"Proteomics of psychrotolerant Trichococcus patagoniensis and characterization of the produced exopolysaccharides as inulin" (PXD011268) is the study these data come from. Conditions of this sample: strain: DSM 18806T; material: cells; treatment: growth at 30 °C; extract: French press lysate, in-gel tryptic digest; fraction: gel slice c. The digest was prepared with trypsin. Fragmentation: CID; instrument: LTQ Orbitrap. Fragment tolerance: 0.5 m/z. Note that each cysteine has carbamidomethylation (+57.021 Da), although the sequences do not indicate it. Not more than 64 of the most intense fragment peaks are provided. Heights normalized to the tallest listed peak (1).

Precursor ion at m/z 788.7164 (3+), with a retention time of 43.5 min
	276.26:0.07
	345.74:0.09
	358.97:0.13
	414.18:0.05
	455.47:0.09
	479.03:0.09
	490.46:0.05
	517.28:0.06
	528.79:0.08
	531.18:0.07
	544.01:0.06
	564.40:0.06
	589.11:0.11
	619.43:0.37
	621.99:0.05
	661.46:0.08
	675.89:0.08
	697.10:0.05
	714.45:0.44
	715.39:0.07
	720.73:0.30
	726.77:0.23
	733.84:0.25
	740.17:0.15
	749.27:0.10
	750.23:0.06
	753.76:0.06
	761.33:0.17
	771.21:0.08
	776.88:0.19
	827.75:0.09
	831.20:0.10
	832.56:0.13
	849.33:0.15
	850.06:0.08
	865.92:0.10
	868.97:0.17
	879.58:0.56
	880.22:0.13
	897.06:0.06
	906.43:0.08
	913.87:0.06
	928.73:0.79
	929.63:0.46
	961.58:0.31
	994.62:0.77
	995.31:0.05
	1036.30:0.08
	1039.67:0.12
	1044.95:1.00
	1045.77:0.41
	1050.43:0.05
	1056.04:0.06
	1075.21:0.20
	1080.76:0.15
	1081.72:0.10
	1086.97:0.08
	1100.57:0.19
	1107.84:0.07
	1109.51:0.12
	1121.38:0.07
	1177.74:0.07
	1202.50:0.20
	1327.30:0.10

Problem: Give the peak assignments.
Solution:
531.18	y5
528.79	y10++
564.40	y11++ +A
749.27	y15++
879.58	y17++ +M[+15.9949]I
928.73	y18++ +V
1044.95	y20++ +TM
697.10	y20+++
1080.76	y21++ +A
276.26	b3 +FGA
619.43	b12++
849.33	b8-H2O
906.43	b9-H2O
720.73	y14++ or y21+++
994.62	y19++ or b20++

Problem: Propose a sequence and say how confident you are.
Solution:
- FGATMVM[+15.9949]IGSLLAGHDESPGETK | 98%

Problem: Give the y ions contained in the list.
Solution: y5, y10, y11, y15, y17, y18, y20 and y21.